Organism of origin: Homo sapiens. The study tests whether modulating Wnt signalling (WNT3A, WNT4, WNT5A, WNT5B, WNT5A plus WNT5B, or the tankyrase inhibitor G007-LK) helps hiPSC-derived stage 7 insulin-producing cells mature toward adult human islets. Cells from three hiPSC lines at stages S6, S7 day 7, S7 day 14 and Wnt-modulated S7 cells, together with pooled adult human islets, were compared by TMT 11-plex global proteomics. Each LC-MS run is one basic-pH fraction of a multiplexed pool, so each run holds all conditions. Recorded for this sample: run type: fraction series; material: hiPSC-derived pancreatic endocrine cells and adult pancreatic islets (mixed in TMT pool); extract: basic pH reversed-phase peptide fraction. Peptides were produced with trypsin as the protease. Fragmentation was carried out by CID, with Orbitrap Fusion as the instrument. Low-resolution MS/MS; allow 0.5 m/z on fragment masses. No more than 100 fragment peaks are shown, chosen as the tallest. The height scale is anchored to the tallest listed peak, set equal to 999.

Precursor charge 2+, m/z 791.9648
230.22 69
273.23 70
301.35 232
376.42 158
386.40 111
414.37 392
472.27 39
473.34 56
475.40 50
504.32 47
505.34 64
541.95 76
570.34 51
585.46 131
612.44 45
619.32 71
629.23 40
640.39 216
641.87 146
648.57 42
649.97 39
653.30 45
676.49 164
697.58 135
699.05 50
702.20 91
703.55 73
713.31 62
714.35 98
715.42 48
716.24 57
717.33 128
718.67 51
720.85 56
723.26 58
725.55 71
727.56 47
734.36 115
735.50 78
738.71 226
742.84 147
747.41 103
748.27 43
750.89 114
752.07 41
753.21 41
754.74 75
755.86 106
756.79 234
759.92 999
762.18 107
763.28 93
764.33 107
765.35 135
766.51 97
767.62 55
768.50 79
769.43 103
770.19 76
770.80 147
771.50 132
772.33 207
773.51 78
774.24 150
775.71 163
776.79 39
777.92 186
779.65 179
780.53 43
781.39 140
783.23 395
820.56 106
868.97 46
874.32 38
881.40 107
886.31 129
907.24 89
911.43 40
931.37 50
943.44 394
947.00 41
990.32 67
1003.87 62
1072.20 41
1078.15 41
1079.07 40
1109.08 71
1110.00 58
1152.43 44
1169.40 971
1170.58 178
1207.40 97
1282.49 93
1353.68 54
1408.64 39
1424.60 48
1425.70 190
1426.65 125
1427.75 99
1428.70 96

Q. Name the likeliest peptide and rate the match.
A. (+229.16)-ALPEGPLGNEK(+229.16)
Certainty: 0.99

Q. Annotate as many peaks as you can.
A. 376.42 (y1 +K(+229.16)); 505.34 (y2 +E); 619.32 (y3 +N); 676.49 (y4 +G); 943.44 (y7 +GPL); 1169.40 (y9 +PE); 585.46 (y9(2+)); 641.87 (y10(2+) +L); 301.35 (b1 +(+229.16)-A); 414.37 (b2 +L); 640.39 (b4 +PE); 697.58 (b5 +G); 771.50 (y5-18); 273.23 (a1); 386.40 (a2); 612.44 (a4); 783.23 (prec-18(2+)); 1170.58 (y9 13C)